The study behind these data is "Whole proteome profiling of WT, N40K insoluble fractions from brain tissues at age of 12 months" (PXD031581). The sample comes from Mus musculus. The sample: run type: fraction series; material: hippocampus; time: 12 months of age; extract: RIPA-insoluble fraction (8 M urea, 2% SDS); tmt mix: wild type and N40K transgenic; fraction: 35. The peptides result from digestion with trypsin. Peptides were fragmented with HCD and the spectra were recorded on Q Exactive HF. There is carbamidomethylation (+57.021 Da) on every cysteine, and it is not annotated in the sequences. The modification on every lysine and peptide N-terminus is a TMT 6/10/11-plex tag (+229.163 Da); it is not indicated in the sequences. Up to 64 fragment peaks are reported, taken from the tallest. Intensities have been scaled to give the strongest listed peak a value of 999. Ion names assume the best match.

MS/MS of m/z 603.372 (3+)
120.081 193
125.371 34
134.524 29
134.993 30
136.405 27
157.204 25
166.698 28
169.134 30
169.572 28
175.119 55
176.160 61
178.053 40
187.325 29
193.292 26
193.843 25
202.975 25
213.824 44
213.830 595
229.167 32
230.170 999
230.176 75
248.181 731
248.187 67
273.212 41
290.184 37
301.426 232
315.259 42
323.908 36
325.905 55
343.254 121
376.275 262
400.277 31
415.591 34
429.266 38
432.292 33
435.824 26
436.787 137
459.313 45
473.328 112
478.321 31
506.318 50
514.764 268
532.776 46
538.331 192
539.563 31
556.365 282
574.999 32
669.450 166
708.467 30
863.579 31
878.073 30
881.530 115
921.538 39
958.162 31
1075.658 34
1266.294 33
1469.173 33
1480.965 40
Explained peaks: {"230.170": "tag ion", "315.259": "a(1)", "343.254": "b(1)", "376.275": "y(1)", "432.292": "b(3)^2+", "459.313": "y(2)-64", "478.321": "a(2)", "506.318": "b(2)", "538.331": "b(5)^2+", "556.365": "y(3)-64", "669.450": "y(4)-64", "863.579": "b(3)", "881.530": "y(6)-64", "1075.658": "b(5)"}
Top hit: LYKPDIPM(ox)K
How sure: good
Modifications: oxidation on M8; Monoisotopic mass: 1807.0886 Da; Backbone bonds with an ion: 5 of 8; Source protein: Protein diaphanous homolog 2 (Diaph2, O70566); Residues: 628-636; Species: Mus musculus; Observed mass: 1807.094 Da; Residues the ladder does not order: P4-D5, I6-M8